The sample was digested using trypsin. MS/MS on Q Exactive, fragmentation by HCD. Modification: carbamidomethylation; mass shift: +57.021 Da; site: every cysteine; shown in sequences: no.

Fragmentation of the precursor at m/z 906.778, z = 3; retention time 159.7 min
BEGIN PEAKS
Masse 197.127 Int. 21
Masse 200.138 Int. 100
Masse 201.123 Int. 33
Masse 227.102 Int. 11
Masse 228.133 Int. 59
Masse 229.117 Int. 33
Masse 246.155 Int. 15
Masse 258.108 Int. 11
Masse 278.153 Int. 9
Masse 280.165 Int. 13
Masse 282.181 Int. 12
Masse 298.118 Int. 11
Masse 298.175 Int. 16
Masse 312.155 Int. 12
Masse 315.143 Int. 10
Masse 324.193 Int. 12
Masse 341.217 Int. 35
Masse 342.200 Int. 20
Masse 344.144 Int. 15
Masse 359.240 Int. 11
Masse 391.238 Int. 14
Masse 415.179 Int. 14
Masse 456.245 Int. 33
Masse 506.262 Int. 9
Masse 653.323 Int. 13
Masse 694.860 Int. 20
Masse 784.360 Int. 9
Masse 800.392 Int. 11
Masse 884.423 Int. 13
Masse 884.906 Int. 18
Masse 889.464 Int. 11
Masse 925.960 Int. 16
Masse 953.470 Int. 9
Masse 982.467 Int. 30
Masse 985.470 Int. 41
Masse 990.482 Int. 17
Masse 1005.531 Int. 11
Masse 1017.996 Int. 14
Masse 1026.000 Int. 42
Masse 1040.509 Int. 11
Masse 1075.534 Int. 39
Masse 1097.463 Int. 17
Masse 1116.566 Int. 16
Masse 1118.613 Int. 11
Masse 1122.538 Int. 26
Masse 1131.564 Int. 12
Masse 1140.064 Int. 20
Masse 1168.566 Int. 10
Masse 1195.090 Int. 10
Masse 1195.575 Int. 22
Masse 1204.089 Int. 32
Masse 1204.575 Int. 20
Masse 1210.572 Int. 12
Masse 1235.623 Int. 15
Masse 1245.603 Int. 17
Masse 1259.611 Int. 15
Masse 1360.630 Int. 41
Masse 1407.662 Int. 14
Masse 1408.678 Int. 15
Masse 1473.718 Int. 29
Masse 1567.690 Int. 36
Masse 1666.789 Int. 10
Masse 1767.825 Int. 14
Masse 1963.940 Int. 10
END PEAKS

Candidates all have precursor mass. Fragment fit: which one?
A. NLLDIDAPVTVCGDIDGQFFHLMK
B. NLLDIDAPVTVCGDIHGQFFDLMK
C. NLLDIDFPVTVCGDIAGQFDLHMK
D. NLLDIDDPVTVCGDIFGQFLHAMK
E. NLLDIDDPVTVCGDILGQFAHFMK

Candidate B. Counting the matched b and y ions gives 16 for A, 20 for B, 5 for C, 5 for D and 5 for E.

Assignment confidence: 0.99
Ion assignments:
internal PV 197.127
a2 200.138
internal VT 201.123
b2 228.133
internal LD 229.117
y2 278.153
internal PVT-18 280.165
internal PVT 298.175
b3-17 324.193
b3 341.217
internal LLD 342.200
internal DID 344.144
y3 391.238
internal DIDA 415.179
b4 456.245
y4 506.262
y5 653.323
y13(2+) 784.360
y6 800.392
y15(2+) 884.423
y17(2+) 982.467
y8 985.470
y18(2+) 1017.996
y9 1122.538
y10 1235.623
y12 1407.662
y13 1567.690
y14 1666.789
y15 1767.825
y17 1963.940